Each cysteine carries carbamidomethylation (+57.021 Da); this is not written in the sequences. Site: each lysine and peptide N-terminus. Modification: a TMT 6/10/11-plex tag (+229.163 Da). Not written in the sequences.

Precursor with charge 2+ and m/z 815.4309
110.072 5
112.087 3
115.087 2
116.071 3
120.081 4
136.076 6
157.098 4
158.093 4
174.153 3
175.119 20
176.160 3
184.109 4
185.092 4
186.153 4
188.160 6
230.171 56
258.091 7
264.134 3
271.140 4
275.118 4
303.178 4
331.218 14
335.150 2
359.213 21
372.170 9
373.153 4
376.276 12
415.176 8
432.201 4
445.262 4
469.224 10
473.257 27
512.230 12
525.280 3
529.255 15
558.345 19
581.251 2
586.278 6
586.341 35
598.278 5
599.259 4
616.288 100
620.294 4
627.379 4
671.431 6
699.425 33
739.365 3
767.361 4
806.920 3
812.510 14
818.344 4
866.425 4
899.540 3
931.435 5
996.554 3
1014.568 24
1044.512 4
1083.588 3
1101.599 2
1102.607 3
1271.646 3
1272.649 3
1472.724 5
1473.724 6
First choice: ENLLLSDSPPCR
Chance of being right: 99%
Other possibilities: none close
PTMs: only the fixed ones; Monoisotopic mass: 1628.8395 Da; Matched intensity: 78%; Cleavages seen: 11 of 11; Neutral mass: 1628.847 Da; Stretches of unproven order: none
Peak assignments: y5 616.29, whole tag 230.17, b3 586.34, b4 699.43, b2 473.26, b7 1014.57, b1 359.21, y1 175.12, a3 558.35, y4 529.26, b5 812.51, a1 331.22, y4-NH3 512.23, y3-NH3 415.18, int(PC) 258.09, a4 671.43, y5-H2O 598.28, y8 931.44, y3 432.20, y9 1044.51, a2 445.26, y1-NH3 158.09, y7 818.34, int(SP-CO) 157.10, y5-NH3 599.26, int(SP) 185.09, y11 M+1 1272.65, b6 899.54, imm R-NH3 112.09, b7-H2O 996.55, b8 M+1 1102.61, y11 1271.65, prec-NH3 2+ 806.92, b8-H2O 1083.59, y2 335.15, b8 1101.60

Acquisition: Origin (species): Mus musculus. The sample: strain: C57BL/6 background; material: tibialis anterior muscle; health: mixed: healthy and Duchenne muscular dystrophy models; multiplexed genotypes: wild type, mdx, mdx52 (3 mice each); fraction: IEF fraction 32. Proteins were proteolysed with trypsin. Spectra were recorded on Q Exactive using HCD fragmentation.